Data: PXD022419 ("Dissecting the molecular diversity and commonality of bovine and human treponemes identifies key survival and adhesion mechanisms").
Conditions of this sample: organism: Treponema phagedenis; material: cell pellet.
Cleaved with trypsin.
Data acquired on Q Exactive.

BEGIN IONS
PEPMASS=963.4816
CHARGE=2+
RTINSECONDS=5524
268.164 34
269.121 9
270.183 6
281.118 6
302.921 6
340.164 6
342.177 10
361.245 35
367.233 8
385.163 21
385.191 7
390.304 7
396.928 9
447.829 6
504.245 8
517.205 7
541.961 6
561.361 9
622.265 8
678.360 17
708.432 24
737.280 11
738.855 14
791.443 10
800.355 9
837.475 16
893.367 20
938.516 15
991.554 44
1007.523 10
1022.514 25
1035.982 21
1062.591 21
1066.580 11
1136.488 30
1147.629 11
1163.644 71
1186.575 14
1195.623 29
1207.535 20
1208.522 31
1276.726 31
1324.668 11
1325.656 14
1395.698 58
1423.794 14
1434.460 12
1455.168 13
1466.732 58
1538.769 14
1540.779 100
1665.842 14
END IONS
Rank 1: DEGSNFLTASLIFLGADR (confidence 90%)
Mods: none
Chemical formula: C85H132N22O29
Precursor mass error: -2.3 ppm
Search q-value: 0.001
Observed mass: 1924.949 Da
Residues whose order the peaks leave open: D1-N5, S10-L11, L14-R18
What each peak is: y6 678.360; y7 791.443; y9 991.554; y10 1062.591; y11 1163.644; y12 1276.726; b13 1395.698; y13 1423.794